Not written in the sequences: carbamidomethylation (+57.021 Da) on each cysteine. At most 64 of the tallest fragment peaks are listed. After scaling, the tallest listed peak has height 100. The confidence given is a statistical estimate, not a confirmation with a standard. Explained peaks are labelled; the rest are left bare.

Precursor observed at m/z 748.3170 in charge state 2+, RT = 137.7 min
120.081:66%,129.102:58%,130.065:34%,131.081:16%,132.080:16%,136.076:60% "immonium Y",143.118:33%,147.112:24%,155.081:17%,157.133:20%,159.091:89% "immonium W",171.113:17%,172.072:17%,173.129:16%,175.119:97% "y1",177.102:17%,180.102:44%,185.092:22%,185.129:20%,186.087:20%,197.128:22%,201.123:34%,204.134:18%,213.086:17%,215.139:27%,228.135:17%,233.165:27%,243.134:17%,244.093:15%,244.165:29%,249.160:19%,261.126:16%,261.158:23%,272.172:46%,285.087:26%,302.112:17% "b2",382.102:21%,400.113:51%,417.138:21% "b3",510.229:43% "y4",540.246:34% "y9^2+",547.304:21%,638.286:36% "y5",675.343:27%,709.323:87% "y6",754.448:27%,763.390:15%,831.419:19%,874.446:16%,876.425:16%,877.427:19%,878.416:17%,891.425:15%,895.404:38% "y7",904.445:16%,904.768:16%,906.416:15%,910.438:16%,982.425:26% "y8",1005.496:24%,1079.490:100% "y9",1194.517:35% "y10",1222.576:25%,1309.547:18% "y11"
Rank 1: WDDPSWAQGYDR
Est. probability: 99%
Elemental formula: C67H86N18O22 | Error: +2.0 ppm | Cleavages seen: 9 of 11 | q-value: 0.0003 | Measured neutral mass: 1494.619 Da

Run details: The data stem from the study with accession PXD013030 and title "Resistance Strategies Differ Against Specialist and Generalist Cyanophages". The sample: organism: Synechococcus; treatment: cyanophage infection. The protein sample was treated with trypsin for digestion. How were the spectra acquired? On Q Exactive, using HCD.